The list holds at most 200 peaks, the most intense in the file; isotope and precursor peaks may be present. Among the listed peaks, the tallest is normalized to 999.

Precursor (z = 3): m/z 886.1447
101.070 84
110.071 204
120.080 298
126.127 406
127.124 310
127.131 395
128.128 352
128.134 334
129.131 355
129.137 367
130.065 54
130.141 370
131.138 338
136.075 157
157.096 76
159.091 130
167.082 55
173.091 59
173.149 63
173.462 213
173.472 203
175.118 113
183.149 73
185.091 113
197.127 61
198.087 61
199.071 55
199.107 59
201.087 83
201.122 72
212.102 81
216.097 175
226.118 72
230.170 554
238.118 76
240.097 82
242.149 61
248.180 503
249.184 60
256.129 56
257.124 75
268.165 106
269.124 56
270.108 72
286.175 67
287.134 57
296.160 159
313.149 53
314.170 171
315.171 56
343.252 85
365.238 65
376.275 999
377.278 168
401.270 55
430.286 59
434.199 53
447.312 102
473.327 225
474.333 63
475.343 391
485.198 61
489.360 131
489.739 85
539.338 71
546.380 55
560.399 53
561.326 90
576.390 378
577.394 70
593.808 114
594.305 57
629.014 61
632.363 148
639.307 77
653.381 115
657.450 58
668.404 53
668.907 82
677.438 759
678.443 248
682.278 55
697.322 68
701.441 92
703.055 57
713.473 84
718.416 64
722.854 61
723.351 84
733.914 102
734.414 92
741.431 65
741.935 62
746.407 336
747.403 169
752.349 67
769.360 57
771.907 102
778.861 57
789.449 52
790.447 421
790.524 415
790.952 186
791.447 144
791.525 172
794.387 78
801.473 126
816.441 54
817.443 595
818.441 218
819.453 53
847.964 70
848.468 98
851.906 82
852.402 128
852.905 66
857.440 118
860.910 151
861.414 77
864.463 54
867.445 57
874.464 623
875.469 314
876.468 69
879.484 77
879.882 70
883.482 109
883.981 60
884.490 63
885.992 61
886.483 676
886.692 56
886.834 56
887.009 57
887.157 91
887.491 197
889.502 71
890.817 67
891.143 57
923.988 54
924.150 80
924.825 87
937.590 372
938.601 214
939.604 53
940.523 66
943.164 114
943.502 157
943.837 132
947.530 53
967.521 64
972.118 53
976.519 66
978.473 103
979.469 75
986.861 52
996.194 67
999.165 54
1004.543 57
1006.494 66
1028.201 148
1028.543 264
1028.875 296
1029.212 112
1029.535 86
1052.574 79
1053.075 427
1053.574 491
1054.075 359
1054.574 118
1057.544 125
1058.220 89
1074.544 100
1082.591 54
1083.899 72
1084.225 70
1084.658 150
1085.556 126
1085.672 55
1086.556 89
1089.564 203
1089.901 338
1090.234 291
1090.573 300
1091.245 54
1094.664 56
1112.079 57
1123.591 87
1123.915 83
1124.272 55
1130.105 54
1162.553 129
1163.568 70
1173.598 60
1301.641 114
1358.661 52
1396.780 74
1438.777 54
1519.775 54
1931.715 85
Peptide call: [TMT6plex]-LSMANAGPNTNGSQFFITTVK[TMT6plex]
Conf.: 99%
Mods: a TMT 6/10/11-plex tag on the N-terminus and a TMT 6/10/11-plex tag on K21 | Monoisotopic mass: 2655.4096 Da | Precursor error: +1.0 ppm | Backbone bonds with an ion: 15 of 20 | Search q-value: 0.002 | Protein: Peptidyl-prolyl cis-trans isomerase (CTHT_0055370, G0SBZ8) | Protein's organism: Chaetomium thermophilum | Residues the ladder does not order: P8-N9, T10-Q14
Annotated peaks:
- 101.070: immonium Q
- 120.080: immonium F
- 126.127: reporter
- 127.124: reporter
- 127.131: reporter
- 128.128: reporter
- 128.134: reporter
- 129.131: reporter
- 129.137: reporter
- 130.141: reporter
- 131.138: reporter
- 226.118: AGP internal
- 230.170: cleaved tag
- 257.124: ANA internal
- 269.124: GPN internal
- 313.149: PNT internal
- 343.252: b1
- 376.275: y1
- 377.278: y1 isotope
- 430.286: b2
- 475.343: y2
- 561.326: b3
- 576.390: y3
- 577.394: y3 isotope
- 632.363: b4
- 677.438: y4
- 678.443: y4 isotope
- 746.407: b5
- 789.449: a6
- 790.524: y5
- 791.525: y5 isotope
- 817.443: b6
- 818.441: b6 isotope
- 857.440: b7-NH3
- 874.464: b7
- 875.469: b7 isotope
- 876.468: b7 2nd isotope
- 937.590: y6
- 938.601: y6 isotope
- 939.604: y6 2nd isotope
- 1084.658: y7
- 1085.556: b9
- 1086.556: b9 isotope

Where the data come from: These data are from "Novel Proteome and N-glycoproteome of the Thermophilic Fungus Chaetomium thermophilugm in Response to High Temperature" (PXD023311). Source species: Thermochaetoides thermophila. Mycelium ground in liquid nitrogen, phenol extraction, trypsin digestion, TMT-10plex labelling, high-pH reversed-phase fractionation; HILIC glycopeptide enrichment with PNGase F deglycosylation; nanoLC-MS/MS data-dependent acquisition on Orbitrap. The sample: strain: CGMCC 3.17990; material: mycelium; medium: CCM medium; time: 3 days growth; temperature: 30, 50 and 55 °C mixed in one TMT set; fraction: 13. enzyme=trypsin. The instrument in this experiment was Q Exactive Plus; ions were fragmented by HCD.